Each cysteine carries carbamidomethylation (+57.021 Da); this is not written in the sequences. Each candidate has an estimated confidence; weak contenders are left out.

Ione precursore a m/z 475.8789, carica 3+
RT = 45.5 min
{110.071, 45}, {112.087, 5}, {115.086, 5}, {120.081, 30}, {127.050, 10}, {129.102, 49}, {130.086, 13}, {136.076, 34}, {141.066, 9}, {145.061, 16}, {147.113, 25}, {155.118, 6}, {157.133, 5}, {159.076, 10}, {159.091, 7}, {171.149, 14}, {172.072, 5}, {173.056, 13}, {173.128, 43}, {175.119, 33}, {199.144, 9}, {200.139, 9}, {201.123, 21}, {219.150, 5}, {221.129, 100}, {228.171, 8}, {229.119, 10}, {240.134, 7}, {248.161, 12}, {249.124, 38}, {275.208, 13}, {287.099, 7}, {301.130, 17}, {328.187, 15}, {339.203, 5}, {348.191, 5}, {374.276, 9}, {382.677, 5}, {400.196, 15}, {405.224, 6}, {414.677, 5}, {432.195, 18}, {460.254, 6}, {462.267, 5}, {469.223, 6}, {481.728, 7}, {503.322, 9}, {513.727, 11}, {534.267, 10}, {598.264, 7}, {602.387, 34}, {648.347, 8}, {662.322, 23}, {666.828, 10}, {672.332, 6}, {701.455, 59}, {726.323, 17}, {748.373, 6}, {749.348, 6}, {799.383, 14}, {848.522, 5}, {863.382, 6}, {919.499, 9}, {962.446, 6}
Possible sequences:
1. DGNIYHQEFM[+15.9949]R, 0.99
PTMs: oxidation on M10; Precursor error: +0.4 ppm; Share of listed intensity explained: 33%; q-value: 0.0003; Residues the ladder does not order: D1-G2, F9-M10
Matched peaks: 110.071 H immonium, 112.087 R-17 immonium, 120.081 F immonium, 136.076 Y immonium, 145.061 a2, 173.056 b2, 175.119 y1, 287.099 b3, 400.196 y6-64^2, 405.224 y3-64, 432.195 y6^2, 469.223 y3, 481.728 y7-64^2, 513.727 y7^2, 534.267 y4-64, 598.264 y4, 662.322 y5-64, 726.323 y5, 799.383 y6-64, 863.382 y6, 962.446 y7-64
Probably co-isolated: TFVVEVKK/2 at m/z 475.29, with 147.113 y1, 249.124 b2, 275.208 y2, 348.191 b3, 374.276 y3, 503.322 y4, 602.387 y5, 701.455 y6, 848.522 y7

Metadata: The protein sample was treated with trypsin for digestion. Tandem mass spectra were obtained on Orbitrap Exploris 480 by means of HCD fragmentation.